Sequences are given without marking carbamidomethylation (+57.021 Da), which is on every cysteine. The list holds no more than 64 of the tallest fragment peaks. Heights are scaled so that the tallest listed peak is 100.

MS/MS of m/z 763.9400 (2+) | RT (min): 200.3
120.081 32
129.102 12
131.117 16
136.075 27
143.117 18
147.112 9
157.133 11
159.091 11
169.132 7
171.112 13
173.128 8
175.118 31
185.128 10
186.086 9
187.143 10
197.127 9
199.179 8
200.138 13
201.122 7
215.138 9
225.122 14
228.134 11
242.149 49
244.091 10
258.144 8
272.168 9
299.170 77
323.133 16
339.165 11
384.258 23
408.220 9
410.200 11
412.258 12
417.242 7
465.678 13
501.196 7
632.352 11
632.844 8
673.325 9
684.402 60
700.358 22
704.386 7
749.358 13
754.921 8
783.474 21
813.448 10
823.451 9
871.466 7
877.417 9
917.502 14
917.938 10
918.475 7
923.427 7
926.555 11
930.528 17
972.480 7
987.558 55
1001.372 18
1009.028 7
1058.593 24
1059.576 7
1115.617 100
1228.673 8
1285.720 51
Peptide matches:
#1 IQGIGAGFVPAVLER (0.99)
Theoretical neutral mass: 1525.8617 Da | Intensity explained: 59% | Bond coverage: 10 of 14 | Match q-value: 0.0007 | Neutral mass: 1525.865 Da
Peaks accounted for: immonium F at 120.081, internal GI-28 at 143.117, internal VP-28 at 169.132, internal GI at 171.112, y(1) at 175.118, internal QG at 186.086, internal VP at 197.127, b(2)-17 at 225.122, internal GIG at 228.134, b(2) at 242.149, b(3) at 299.170, a(4) at 384.258, b(4) at 412.258, y(3) at 417.242, y(6) at 684.402, precursor-18^2 at 754.921, y(7) at 783.474, y(8) at 930.528, y(9) at 987.558, y(10) at 1058.593, y(11) at 1115.617, y(13) at 1285.720

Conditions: The study examines how naturally resistant marine Synechococcus cyanobacteria resist infection by specialist and generalist cyanophages, and whether resistance acts outside the cell (blocking entry) or inside it (arrest during infection). Proteomics was run on cyanobacterial cultures infected with cyanophages, plus an uninfected culture. Experimental condition: organism: Synechococcus; treatment: cyanophage infection. Proteins were subjected to digestion with trypsin. Instrument: Q Exactive, HCD.